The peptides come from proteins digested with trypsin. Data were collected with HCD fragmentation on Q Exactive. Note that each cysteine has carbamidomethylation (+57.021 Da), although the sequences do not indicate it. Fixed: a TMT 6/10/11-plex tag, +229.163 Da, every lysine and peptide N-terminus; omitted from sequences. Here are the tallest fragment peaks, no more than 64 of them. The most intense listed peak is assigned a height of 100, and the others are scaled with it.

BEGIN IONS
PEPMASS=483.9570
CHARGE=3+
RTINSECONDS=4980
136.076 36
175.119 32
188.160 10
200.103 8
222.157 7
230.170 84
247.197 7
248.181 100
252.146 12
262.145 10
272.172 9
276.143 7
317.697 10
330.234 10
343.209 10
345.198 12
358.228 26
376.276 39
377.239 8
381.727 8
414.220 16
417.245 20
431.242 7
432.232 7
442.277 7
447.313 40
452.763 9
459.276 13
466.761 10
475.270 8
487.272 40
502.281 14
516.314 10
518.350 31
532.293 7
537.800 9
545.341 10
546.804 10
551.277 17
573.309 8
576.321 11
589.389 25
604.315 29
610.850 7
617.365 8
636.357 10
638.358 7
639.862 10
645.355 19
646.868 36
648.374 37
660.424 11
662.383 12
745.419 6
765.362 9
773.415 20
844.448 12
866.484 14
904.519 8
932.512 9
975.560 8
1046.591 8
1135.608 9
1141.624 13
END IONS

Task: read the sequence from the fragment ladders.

For precursor m/z 483.9570 and charge 3+: neutral mass 1448.849 Da.

The y ions, taken from the C-terminus, build up from water plus a proton (19.018):
y1 376.276: +357.258 = K(+229.16)
y2 447.313: +71.037 = A
y3 518.350: +71.037 = A
y4 589.389: +71.039 = A
y5 660.424: +71.035 = A
Gap between the last y ion and the whole peptide (MH+): 789.43 = an open gap

Start at 1.007 (a proton) and follow the b series from the N-terminus:
b1 377.239: +376.232 = F with the terminal +229.16
b3 662.383: +285.144 = a gap (could be E + R, or V + W, in either order)
b? 932.512: +270.129 = a gap (could be N + R, in either order)
From the final b ion to the whole peptide (MH+ minus water): 499.33 = an open gap

From b 662.383, y 660.424 and the neutral mass: 128.06 = Q

Combined: F[gap 285.144]QAAAAK. These steps give only the mass of each gap.

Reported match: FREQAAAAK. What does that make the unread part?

285.144 = RE (calculated 285.144)
The whole peptide comes to 1448.851 Da, against 1448.849 measured.

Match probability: 99%
Identified fragments:
- 230.170: cleaved tag
- 447.313: y2
- 376.276: y1
- 518.350: y3
- 589.389: y4
- 773.415: b4-NH3
- 645.355: b3-NH3
- 502.281: b7 2+
- 662.383: b3
- 844.448: b5-NH3
- 660.424: y5
- 466.761: b6 2+
- 516.314: b2-NH3
- 932.512: b6
- 537.800: b8 2+
- 904.519: a6
- 377.239: b1
- 431.242: b5 2+
Likely interfering peptide: STGEPLGHVPAR [z=3] - y1 175.119, y3 343.209, y4 442.277, b3 475.270, b4 604.315, y6 636.357